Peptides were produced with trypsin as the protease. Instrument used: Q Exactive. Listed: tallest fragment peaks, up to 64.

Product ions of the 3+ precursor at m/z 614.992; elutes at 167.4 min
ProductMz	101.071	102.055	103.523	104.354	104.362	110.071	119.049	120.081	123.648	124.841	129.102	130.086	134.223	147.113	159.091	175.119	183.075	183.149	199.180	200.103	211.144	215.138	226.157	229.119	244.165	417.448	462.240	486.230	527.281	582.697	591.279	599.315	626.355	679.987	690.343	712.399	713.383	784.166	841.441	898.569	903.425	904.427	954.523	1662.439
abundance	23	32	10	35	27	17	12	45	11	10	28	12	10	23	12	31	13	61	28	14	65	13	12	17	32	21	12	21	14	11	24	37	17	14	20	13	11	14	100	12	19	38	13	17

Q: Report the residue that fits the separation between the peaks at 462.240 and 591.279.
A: Observed difference: 129.039. Matching residue: glutamate (E). Residue mass: 129.043.

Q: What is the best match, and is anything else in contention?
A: VRDDLIELAQVEAM[+15.9949]PK (99%)

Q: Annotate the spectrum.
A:
b7	841.441
b2-17^2	120.081
b5	599.315
y2	244.165
imm(E)	102.055
y1-18	129.102
y5	591.279
imm(Q)	101.071
y1	147.113
b4	486.230
y6	690.343
y5-64	527.281
b6	712.399
b8	954.523
y2-18	226.157
y1-17	130.086
y4	462.240

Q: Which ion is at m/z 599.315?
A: The identity of the m/z 599.315 peak is b5: the first 5 residues (VRDDL), charge 1+.

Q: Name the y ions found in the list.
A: y1, y2, y4, y5 and y6.

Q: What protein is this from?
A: Translation initiation factor IF-3 (infC, Q7WKF6), residues 125 to 140.